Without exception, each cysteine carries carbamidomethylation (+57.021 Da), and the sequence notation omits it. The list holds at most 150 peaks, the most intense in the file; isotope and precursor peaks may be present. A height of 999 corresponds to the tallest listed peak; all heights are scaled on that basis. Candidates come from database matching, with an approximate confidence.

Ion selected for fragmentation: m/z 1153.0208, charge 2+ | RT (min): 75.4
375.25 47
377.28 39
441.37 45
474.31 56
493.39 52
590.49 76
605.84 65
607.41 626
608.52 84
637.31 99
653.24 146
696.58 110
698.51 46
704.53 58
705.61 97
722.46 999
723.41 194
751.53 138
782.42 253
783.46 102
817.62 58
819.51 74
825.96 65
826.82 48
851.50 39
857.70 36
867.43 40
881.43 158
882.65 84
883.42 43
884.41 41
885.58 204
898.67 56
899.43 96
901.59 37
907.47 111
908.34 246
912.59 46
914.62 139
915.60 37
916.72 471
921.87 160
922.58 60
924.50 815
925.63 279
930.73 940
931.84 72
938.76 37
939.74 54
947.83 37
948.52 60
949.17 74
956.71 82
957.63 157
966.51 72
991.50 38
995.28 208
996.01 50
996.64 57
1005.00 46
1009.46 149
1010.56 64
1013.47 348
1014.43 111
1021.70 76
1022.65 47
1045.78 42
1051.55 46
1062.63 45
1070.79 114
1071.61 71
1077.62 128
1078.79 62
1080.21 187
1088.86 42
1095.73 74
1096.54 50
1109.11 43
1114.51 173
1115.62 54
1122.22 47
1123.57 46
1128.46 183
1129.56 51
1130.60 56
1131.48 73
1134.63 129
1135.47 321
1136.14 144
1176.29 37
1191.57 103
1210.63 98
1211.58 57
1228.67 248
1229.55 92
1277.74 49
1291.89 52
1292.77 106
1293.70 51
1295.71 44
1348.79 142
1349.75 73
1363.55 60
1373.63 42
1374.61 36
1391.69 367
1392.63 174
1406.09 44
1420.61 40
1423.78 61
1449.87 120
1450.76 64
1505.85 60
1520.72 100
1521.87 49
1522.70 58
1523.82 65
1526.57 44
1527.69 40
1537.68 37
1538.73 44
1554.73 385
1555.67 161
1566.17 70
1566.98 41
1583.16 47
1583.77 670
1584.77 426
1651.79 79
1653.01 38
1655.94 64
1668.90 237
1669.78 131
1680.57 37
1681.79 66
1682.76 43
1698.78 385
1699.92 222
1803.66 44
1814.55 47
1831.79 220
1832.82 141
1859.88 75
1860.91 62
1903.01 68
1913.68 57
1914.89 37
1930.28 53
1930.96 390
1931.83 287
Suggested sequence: RATYDDYQTNYYNYVIDK
Conf.: high, 99%
Precursor mass error: -2.8 ppm | Backbone bonds with an ion: 12 of 17 | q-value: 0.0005 | Protein match: Glucose-signaling factor 2 (GSF2, Q04697) | Organism: Saccharomyces cerevisiae | Precursor neutral mass: 2304.027 Da
Fragment annotation: y3 375.25 | b5-NH3 590.49 | b5 607.41 | b5 iso1 608.52 | y5 637.31 | b11(2+) 696.58 | b6-H2O 704.53 | b6 722.46 | b6 iso1 723.41 | y6 751.53 | b7-H2O 867.43 | b7 885.58 | y14(2+) or b14-H2O(2+) 907.47 | y7 914.62 | y7 iso1 915.60 | b14(2+) 916.72 | b8-NH3 996.64 | b8 1013.47 | b8 iso1 1014.43 | y8 1077.62 | y8 iso1 1078.79 | b17(2+) 1080.21 | b9 1114.51 | b9 iso1 1115.62 | y9 1191.57 | b10-H2O 1210.63 | b10 1228.67 | b10 iso1 1229.55 | y10 1292.77 | y10 iso1 1293.70 | b11-H2O 1373.63 | b11 1391.69 | b11 iso1 1392.63 | b12-NH3 1537.68 | b12-NH3 iso1 1538.73 | b12 1554.73 | b12 iso1 1555.67 | y12 1583.77 | y12 iso1 1584.77 | b13-NH3 1651.79 | b13 1668.90 | b13 iso1 1669.78 | y13 1698.78 | y13 iso1 1699.92 | b14 1831.79 | b14 iso1 1832.82 | b15 1930.96 | b15 iso1 1931.83

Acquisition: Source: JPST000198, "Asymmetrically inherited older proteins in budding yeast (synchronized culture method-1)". organism=Saccharomyces cerevisiae. The study looks for older proteins that are asymmetrically kept by budding yeast mother cells during division. Cells were synchronized in G1 with alpha-factor mating pheromone, then grown through one cycle while newly made proteins were labelled with a stable isotope amino acid. Mother and daughter cells were then separated and analysed in three datasets, each split into fractions. Sample details: material: mother cells; treatment: alpha-factor synchronization; time: one cell cycle after G1 release; fraction: fraction 4. The enzyme used for digestion was trypsin. Spectrometer: LTQ Orbitrap. MS2 resolution: low (0.5 m/z tolerance).